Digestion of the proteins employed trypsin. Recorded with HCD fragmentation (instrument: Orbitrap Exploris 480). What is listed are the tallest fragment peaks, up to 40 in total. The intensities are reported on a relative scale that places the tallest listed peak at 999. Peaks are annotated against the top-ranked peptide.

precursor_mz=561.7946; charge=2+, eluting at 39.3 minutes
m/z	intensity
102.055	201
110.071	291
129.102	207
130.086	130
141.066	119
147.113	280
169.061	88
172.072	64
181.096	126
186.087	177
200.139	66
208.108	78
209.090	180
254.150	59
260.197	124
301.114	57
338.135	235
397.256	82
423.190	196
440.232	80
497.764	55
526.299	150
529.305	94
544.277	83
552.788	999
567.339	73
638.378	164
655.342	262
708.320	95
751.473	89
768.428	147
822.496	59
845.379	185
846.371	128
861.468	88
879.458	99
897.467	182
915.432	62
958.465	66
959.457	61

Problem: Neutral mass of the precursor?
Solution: The neutral mass is 1121.575 Da, from (m/z − 1.00728) × 2.

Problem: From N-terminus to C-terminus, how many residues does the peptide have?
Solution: 9 residues long.

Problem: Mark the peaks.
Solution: 147.113: y1 +K | 260.197: y2 +I | 397.256: y3 +H | 526.299: y4 +E | 655.342: y5 +E | 768.428: y6 +L | 897.467: y7 +E | 497.764: y8++ +P | 129.102: y1-H2O | 130.086: y1-NH3 | 879.458: y7-H2O | 440.232: y7-H2O++ | 208.108: b2-H2O | 209.090: b2-NH3 | 338.135: b3-NH3 | 708.320: b6-H2O | 845.379: b7-H2O | 846.371: b7-NH3 | 423.190: b7-H2O++ | 958.465: b8-H2O | 552.788: parent-H2O++ | 102.055: imm. E | 110.071: imm. H

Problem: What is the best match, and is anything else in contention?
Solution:
  QPELEEHIK: 0.99
Probable second peptide in the scan: GNEAIAHAAIR [z=2] - 172.072: b2 | 301.114: b3 | 567.339: y5 | 638.378: y6 | 822.496: y8